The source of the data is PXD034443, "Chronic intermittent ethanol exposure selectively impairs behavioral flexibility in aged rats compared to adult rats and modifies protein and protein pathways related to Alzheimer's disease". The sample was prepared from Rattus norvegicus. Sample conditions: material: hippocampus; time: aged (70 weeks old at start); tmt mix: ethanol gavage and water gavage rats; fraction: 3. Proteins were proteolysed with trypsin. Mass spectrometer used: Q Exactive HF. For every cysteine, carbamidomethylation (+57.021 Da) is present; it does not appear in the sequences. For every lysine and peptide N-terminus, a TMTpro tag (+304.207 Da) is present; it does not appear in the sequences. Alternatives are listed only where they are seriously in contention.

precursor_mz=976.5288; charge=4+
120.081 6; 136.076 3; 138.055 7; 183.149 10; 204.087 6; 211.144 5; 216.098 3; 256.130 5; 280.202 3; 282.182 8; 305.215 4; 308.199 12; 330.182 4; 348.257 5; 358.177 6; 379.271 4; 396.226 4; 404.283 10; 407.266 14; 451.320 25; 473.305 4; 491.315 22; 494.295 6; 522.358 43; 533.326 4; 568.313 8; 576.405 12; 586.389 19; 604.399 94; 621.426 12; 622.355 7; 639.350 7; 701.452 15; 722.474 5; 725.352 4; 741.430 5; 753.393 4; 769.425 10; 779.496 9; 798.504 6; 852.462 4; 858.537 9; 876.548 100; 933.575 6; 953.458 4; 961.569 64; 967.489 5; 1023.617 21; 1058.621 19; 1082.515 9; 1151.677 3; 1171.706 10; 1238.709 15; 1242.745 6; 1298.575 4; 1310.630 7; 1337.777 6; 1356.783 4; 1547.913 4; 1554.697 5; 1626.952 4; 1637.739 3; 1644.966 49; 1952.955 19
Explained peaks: 876.55: y6 | 604.40: b3 | 961.57: b6 | 1644.97: y13 | 522.36: y2 | 451.32: y1 | 491.32: b2 | 1023.62: y7 | 1058.62: b7 | 586.39: b3-H2O | 1238.71: y9 | 701.45: b4 | 407.27: internal PPIV | 621.43: y3 | 308.20: internal IPP | 576.41: a3 | 183.15: internal IP-CO | 404.28: b1 | 1171.71: b8 | 858.54: y6-H2O | 779.50: y5 | 282.18: internal PIA | 568.31: internal PPYPI | 622.36: internal PPIVSQ | 639.35: internal PPYPIA | 798.50: b5 | 1337.78: y10 | 933.58: a6 | 120.08: imm F | 494.30: internal PPIVS | 358.18: internal PPY | 1242.75: b9 | 211.14: internal IP | 722.47: y4 | 256.13: internal PGT | 305.22: whole tag | 1626.95: y13-H2O | 396.23: internal PIAGG | 1356.78: b11 | 473.31: b2-H2O | 1547.91: y12 | 136.08: imm Y | 216.10: internal SQ | 1151.68: y8
Proposed peptide: VSIPPYPIAGGVDDLDEDTPPIVSQFPGTVAK (prob. 99%)
Chemical formula: C166[13C]14H282N36[15N]4O55
Theoretical neutral mass: 3902.0850 Da
Bond coverage: 22 of 31
Organism: Rattus norvegicus
Order taken from the database: V12-T19, P21-I22